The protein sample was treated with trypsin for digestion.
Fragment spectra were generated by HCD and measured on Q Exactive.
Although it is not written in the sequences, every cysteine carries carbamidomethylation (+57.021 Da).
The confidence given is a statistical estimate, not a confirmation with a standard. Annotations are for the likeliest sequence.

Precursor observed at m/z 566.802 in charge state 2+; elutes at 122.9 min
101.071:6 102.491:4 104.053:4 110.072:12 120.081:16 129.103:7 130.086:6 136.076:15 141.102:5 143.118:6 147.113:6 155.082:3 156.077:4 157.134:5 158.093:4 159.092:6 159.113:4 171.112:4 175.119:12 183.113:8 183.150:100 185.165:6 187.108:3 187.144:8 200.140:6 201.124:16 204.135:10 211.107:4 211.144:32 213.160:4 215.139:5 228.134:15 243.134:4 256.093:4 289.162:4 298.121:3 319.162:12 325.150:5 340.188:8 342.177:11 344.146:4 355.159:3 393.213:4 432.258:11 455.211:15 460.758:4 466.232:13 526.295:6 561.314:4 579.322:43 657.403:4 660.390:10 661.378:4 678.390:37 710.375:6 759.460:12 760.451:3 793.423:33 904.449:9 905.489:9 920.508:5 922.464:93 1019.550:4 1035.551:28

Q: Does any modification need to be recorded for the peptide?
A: Modifications to report: none.

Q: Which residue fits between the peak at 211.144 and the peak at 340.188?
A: The gap equals 129.044 and corresponds to glutamate (E), which has a residue mass of 129.043.

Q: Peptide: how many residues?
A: Its length is 10 residues.

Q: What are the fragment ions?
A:
mz,ion
175.119,y1 +R
432.258,y4 +GIS
579.322,y5 +F
678.390,y6 +V
793.423,y7 +D
922.464,y8 +E
1035.551,y9 +I
211.144,b2 +PI
340.188,b3 +E
455.211,b4 +D
158.093,y1-NH3
561.314,y5-H2O
660.390,y6-H2O
661.378,y6-NH3
904.449,y8-H2O
183.150,a2
143.118,GI-CO internal
171.112,GI internal
183.113,IS-H2O internal
201.124,IS internal
215.139,IE-CO internal
243.134,IE internal
344.146,EDV internal
120.081,F immonium

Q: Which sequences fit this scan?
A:
  PIEDVFGISR: 99%

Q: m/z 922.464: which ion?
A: Identity of m/z 922.464: y8 - the last 8 residues (EDVFGISR), charge 1+.